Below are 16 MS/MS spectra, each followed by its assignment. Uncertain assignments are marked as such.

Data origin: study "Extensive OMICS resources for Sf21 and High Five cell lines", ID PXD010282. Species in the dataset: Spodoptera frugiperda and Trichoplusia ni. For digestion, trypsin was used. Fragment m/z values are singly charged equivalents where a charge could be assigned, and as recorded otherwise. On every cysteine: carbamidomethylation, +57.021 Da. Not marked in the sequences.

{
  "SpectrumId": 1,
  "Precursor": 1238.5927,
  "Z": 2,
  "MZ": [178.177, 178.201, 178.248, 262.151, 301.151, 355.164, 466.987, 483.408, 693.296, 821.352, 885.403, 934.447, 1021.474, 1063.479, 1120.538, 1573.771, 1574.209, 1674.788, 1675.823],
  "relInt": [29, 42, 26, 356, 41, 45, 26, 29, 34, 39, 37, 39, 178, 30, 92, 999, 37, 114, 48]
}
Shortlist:
  SVNLDSWTPEQVVSLQQMGN[+0.9840]SR, high
Precursor mass error: +0.3 ppm
Fragment assignments: 262.15 -> y2; 693.30 -> y6; 821.35 -> y7; 934.45 -> y8; 1021.47 -> y9; 1120.54 -> y10; 1573.77 -> y14; 1674.79 -> y15; 301.15 -> b3; 885.40 -> b8-H2O; 355.16 -> internal-PEQ

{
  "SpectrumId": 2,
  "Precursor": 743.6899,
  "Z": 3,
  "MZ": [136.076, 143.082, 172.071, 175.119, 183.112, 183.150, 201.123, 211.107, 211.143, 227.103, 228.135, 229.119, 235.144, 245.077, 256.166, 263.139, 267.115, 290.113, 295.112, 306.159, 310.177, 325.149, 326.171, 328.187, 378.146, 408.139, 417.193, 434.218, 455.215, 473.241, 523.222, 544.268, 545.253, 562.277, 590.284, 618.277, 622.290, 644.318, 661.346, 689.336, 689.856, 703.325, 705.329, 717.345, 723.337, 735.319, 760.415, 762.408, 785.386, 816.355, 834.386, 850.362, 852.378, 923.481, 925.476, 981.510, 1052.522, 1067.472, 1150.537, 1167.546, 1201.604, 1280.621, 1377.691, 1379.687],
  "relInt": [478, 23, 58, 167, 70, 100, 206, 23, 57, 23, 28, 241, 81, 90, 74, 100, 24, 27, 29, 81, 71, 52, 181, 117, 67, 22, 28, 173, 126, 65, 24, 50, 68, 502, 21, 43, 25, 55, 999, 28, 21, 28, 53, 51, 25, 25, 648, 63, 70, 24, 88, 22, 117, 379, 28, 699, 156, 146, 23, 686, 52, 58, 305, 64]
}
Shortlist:
  EVVYMTEPIDEYVVQQMR, very high
Precursor mass error: -0.7 ppm | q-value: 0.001 | Cleavage: one end was not made by the enzyme
Fragment assignments: 175.12 -> y1; 306.16 -> y2; 434.22 -> y3; 562.28 -> y4; 661.35 -> y5; 760.42 -> y6; 923.48 -> y7; 1052.52 -> y8; 1167.55 -> y9; 1280.62 -> y10; 1377.69 -> y11; 229.12 -> b2; 328.19 -> b3; 622.29 -> b5; 723.34 -> b6; 852.38 -> b7; 417.19 -> y3-NH3; 544.27 -> y4-H2O; 545.25 -> y4-NH3; 644.32 -> y5-NH3; 211.11 -> b2-H2O; 310.18 -> b3-H2O; 473.24 -> b4-H2O; 705.33 -> b6-H2O; 201.12 -> a2; 183.15 -> internal-PI-CO; 211.14 -> internal-PI; 227.10 -> internal-EP; 228.14 -> internal-VQ; 235.14 -> internal-VY-CO; 245.08 -> internal-DE; 263.14 -> internal-VY; 267.12 -> internal-YM-CO; 295.11 -> internal-YM; 326.17 -> internal-PID; 408.14 -> internal-DEY; 455.22 -> internal-EPID; 618.28 -> internal-PIDEY; 717.35 -> internal-PIDEYV; 136.08 -> immonium Y

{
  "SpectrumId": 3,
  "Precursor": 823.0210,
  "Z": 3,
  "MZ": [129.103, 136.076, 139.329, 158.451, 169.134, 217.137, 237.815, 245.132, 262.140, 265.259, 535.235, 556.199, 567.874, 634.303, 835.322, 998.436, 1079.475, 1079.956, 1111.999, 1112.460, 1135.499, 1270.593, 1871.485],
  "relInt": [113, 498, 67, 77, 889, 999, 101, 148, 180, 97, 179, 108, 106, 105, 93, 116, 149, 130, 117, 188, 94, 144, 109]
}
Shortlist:
  LMYGDSCMTHAM[+15.9949]VFTAVGTDDK with an M+1 precursor, low
Fragment assignments: 262.14 -> y2; 535.24 -> y5; 634.30 -> y6; 1270.59 -> y12; 245.13 -> b2; 129.10 -> y1-H2O; 217.14 -> a2; 136.08 -> immonium Y

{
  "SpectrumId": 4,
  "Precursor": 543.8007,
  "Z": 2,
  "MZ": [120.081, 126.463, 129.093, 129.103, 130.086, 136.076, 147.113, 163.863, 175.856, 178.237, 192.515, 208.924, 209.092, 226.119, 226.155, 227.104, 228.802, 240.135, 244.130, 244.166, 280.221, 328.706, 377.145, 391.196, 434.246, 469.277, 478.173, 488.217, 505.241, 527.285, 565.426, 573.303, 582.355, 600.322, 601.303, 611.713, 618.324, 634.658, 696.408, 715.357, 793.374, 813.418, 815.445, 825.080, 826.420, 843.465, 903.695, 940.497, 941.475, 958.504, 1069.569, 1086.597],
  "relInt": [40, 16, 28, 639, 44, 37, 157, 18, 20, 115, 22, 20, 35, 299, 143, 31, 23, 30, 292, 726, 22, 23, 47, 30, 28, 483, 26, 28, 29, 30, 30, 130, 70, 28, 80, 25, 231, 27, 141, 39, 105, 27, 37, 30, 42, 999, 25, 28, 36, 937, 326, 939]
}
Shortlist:
  KN[+0.9840]FNLPQPK, very high
Precursor mass error: -0.1 ppm | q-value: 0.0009
Fragment assignments: 147.11 -> y1; 244.17 -> y2; 469.28 -> y4; 582.36 -> y5; 696.41 -> y6; 843.47 -> y7; 958.50 -> y8; 244.13 -> b2; 391.20 -> b3; 505.24 -> b4; 618.32 -> b5; 940.50 -> b8; 129.10 -> y1-H2O; 130.09 -> y1-NH3; 226.16 -> y2-H2O; 941.48 -> y8-NH3; 226.12 -> b2-H2O; 227.10 -> b2-NH3; 488.22 -> b4-NH3; 600.32 -> b5-H2O; 601.30 -> b5-NH3; 826.42 -> b7-NH3; 1086.60 -> p; 377.15 -> internal-N[+0.9840]FN; 120.08 -> immonium F

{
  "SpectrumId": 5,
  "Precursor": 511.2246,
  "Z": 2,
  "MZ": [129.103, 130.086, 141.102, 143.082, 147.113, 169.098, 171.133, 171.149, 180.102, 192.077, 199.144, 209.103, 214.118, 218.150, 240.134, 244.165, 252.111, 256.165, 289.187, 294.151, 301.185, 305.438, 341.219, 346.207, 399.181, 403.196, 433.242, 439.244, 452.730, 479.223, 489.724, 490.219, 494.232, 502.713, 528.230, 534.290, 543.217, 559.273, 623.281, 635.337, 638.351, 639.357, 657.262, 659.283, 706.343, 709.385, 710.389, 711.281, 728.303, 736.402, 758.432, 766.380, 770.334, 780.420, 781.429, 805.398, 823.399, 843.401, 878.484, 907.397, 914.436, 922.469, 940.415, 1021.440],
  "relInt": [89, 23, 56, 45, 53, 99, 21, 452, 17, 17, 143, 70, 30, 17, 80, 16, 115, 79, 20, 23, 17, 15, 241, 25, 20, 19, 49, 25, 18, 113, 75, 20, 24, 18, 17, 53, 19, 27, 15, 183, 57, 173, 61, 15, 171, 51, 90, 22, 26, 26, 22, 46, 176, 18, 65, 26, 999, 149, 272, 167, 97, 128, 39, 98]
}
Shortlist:
  [+43.0058]-AHFEEAM[+15.9949]K, low
Fragment assignments: 147.11 -> y1; 294.15 -> y2; 494.23 -> y4; 623.28 -> y5; 770.33 -> y6; 907.40 -> y7; 252.11 -> b2; 399.18 -> b3; 528.23 -> b4; 657.26 -> b5; 728.30 -> b6; 129.10 -> y1-H2O; 130.09 -> y1-NH3; 559.27 -> y5-CH4SO; 706.34 -> y6-CH4SO; 843.40 -> y7-CH4SO; 502.71 -> p-NH3++

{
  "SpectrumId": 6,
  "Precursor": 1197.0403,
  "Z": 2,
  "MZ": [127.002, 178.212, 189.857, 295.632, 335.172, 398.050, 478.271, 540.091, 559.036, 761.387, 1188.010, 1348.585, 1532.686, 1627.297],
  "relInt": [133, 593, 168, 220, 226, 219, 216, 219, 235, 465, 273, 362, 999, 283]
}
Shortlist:
  ATDTDKVEPSPSDQCPLSEGMK with an M+1 precursor, low
Fragment assignments: 335.17 -> y3; 761.39 -> y7; 1348.59 -> y12; 1532.69 -> y14; 1188.01 -> p-NH3++

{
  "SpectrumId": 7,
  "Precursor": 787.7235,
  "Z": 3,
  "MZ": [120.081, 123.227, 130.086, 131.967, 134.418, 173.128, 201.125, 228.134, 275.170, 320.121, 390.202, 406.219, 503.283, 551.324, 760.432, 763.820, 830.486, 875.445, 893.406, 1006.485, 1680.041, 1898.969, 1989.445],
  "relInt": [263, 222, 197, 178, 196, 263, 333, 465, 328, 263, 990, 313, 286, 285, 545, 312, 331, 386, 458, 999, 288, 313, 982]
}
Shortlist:
  LSVPQAHYAGLM[+15.9949]AMDGTVLN[+0.9840]GAK, high
Precursor mass error: -0.8 ppm | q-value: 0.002
Fragment assignments: 275.17 -> y3; 390.20 -> y4; 503.28 -> y5; 760.43 -> y8; 875.45 -> y9; 1006.49 -> y10; 201.13 -> b2; 130.09 -> y1-NH3; 173.13 -> a2

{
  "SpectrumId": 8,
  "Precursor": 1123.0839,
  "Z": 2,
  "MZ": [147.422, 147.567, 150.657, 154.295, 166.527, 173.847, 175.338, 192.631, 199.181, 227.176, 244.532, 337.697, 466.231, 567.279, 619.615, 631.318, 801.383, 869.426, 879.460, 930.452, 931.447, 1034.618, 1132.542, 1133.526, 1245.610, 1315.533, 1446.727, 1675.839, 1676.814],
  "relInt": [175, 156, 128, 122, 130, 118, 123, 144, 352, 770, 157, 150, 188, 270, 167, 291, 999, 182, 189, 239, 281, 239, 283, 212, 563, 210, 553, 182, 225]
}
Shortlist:
  LIITETESLLTETPHTN[+0.9840]GFK, moderate
Fragment assignments: 466.23 -> y4; 567.28 -> y5; 801.38 -> y7; 1132.54 -> y10; 1245.61 -> y11; 1675.84 -> y15; 227.18 -> b2; 199.18 -> a2

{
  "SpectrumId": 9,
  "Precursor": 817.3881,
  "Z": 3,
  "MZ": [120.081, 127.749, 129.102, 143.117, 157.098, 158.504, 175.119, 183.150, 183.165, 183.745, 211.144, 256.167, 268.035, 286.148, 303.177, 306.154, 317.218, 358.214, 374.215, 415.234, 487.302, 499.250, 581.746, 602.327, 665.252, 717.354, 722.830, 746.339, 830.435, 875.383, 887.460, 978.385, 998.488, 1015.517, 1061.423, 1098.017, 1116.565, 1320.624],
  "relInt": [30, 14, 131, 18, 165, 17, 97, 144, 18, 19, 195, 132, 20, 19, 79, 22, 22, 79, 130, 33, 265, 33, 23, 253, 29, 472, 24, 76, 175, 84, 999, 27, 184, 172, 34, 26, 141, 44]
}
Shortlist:
  VVPLFGSEDECTTQGLDDLAQR, high
Precursor mass error: -0.3 ppm | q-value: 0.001 | Cleavage: one end was not made by the enzyme
Fragment assignments: 175.12 -> y1; 303.18 -> y2; 374.22 -> y3; 487.30 -> y4; 602.33 -> y5; 717.35 -> y6; 830.44 -> y7; 887.46 -> y8; 1015.52 -> y9; 1116.57 -> y10; 286.15 -> y2-NH3; 998.49 -> y9-NH3; 183.15 -> internal-PL-CO; 211.14 -> internal-PL; 358.21 -> internal-PLF; 415.23 -> internal-PLFG; 120.08 -> immonium F

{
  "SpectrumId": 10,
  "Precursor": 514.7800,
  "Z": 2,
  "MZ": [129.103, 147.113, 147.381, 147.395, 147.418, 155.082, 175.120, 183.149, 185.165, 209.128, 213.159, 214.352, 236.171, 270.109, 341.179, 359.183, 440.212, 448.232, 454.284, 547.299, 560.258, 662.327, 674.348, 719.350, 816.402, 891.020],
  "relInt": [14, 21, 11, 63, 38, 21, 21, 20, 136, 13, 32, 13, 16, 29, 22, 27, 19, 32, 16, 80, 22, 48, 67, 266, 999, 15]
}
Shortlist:
  VIPGDVAW[+15.9949]R, moderate
Fragment assignments: 175.12 -> y1; 448.23 -> y3; 547.30 -> y4; 662.33 -> y5; 719.35 -> y6; 816.40 -> y7; 213.16 -> b2; 359.18 -> y2-H2O; 185.17 -> a2; 155.08 -> internal-PG; 270.11 -> internal-PGD; 440.21 -> internal-PGDVA

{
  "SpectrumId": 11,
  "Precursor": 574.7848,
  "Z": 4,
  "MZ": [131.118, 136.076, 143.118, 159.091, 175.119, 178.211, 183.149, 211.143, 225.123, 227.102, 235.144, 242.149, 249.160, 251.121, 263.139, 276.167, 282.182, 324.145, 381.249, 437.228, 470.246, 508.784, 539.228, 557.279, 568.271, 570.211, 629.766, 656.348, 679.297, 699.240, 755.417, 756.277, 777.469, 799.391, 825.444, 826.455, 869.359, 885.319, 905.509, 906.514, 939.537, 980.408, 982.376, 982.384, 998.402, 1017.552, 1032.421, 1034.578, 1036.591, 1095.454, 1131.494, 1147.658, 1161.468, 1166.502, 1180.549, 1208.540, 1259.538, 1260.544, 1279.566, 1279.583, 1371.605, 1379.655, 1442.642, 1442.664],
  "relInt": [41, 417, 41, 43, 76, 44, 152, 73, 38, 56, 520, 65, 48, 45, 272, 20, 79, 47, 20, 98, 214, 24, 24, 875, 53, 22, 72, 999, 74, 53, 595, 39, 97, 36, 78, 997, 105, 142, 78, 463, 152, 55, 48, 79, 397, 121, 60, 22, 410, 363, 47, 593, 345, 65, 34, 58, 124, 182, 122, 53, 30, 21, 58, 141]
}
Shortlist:
  VYIWHMN[+0.9840]GEEPIAVVSGHTR, high
Precursor mass error: -0.2 ppm | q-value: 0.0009
Fragment assignments: 175.12 -> y1; 276.17 -> y2; 470.25 -> y4; 557.28 -> y5; 656.35 -> y6; 755.42 -> y7; 826.46 -> y8; 939.54 -> y9; 1036.59 -> y10; 799.39 -> y15++; 263.14 -> b2; 1131.49 -> b9; 1260.54 -> b10; 679.30 -> b11++; 235.14 -> a2; 183.15 -> internal-PI-CO; 211.14 -> internal-PI; 227.10 -> internal-EP; 282.18 -> internal-PIA; 324.15 -> internal-WH; 381.25 -> internal-PIAV; 437.23 -> internal-IWH; 568.27 -> internal-IWHM; 570.21 -> internal-WHMN[+0.9840]; 136.08 -> immonium Y; 159.09 -> immonium W

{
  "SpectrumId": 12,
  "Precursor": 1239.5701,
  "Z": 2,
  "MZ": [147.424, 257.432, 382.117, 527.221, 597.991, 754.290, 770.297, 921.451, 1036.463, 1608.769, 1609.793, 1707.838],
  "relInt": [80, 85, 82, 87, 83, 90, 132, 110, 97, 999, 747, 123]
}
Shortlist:
  NPEDANEVPAGFLSDCREDTLK with an M+1 precursor, low
Fragment assignments: 921.45 -> y7; 1608.77 -> y14; 1707.84 -> y15; 770.30 -> b7

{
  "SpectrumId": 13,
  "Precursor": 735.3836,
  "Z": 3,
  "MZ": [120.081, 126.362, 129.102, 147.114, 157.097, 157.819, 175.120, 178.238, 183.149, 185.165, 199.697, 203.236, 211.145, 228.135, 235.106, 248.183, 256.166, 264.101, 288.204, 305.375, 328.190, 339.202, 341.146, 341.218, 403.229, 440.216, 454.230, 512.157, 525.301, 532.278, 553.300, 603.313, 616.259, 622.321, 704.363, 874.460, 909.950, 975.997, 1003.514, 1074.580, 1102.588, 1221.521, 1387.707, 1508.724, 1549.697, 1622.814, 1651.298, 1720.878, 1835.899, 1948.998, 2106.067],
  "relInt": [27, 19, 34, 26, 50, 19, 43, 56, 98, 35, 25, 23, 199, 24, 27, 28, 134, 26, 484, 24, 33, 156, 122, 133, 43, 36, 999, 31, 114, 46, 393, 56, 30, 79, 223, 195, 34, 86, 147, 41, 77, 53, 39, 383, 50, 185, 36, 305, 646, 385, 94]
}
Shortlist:
  VGVLDVLPESAVEGLTAEDLR with a sodium ion in place of a proton (+21.982 Da) (unlocalised), high
Fragment assignments: 175.12 -> y1; 288.20 -> y2; 403.23 -> y3; 532.28 -> y4; 603.31 -> y5; 704.36 -> y6; 874.46 -> y8; 1003.51 -> y9; 1508.72 -> y14; 1720.88 -> y16; 1835.90 -> y17; 1949.00 -> y18; 157.10 -> b2; 256.17 -> b3; 1102.59 -> b11; 1387.71 -> b14; 622.32 -> y12-NH3++; 909.95 -> y17-NH3++; 129.10 -> a2; 1074.58 -> a11; 183.15 -> internal-LP-CO; 211.15 -> internal-LP; 328.19 -> internal-VLD

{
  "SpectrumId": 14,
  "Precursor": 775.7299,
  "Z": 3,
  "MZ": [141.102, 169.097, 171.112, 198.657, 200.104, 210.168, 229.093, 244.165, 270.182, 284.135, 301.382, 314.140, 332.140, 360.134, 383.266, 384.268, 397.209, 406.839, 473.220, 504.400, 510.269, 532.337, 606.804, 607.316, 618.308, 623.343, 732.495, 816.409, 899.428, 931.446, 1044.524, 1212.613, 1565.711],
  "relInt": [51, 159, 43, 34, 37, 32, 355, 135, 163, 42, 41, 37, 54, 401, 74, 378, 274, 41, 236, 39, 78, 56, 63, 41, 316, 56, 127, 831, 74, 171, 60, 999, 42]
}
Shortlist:
  [+43.0058]-ANMIAQNLTIPALDPTPSEASK, low
Fragment assignments: 618.31 -> y6; 816.41 -> y8; 931.45 -> y9; 1044.52 -> y10; 1212.61 -> y12; 606.80 -> y12++; 229.09 -> b2; 360.13 -> b3; 473.22 -> b4; 899.43 -> b8; 332.14 -> a3; 141.10 -> internal-PA-CO; 169.10 -> internal-PA; 200.10 -> internal-AQ; 397.21 -> internal-PALD

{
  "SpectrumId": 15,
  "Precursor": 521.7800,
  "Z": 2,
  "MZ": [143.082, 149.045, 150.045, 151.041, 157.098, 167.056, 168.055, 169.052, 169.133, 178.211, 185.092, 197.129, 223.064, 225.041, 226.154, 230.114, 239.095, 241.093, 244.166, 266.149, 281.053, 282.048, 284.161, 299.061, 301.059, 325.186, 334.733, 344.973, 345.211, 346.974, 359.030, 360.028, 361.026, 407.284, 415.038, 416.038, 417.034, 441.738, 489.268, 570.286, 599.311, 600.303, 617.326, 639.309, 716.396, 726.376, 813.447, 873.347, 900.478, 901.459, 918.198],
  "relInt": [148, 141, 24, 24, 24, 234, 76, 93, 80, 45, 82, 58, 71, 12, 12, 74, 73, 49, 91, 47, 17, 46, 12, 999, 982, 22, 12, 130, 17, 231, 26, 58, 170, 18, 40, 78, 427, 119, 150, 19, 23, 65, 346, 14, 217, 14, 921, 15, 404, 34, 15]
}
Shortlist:
  AASPVQGSTPK, very high
Precursor mass error: -0.0 ppm | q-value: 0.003
Fragment assignments: 244.17 -> y2; 345.21 -> y3; 489.27 -> y5; 617.33 -> y6; 716.40 -> y7; 813.45 -> y8; 900.48 -> y9; 143.08 -> b2; 230.11 -> b3; 226.15 -> y2-H2O; 599.31 -> y6-H2O; 600.30 -> y6-NH3; 441.74 -> y9-H2O++; 266.15 -> internal-SPV-H2O; 284.16 -> internal-SPV; 325.19 -> internal-PVQ; 570.29 -> internal-PVQGST

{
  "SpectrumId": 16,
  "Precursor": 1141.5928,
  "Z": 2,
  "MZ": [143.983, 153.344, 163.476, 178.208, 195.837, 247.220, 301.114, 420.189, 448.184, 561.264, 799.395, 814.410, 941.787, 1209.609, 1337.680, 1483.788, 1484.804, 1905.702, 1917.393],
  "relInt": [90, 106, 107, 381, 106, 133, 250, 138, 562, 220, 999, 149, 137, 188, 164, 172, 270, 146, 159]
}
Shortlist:
  DANFIVTAIKPAQNPPAAAASTN, high
Precursor mass error: +0.3 ppm | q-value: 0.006 | Cleavage: one end was not made by the enzyme
Fragment assignments: 799.40 -> y9; 1337.68 -> y14; 301.11 -> b3; 448.18 -> b4; 561.26 -> b5; 1483.79 -> b14; 814.41 -> b8-H2O; 420.19 -> a4; 1484.80 -> b14 M+1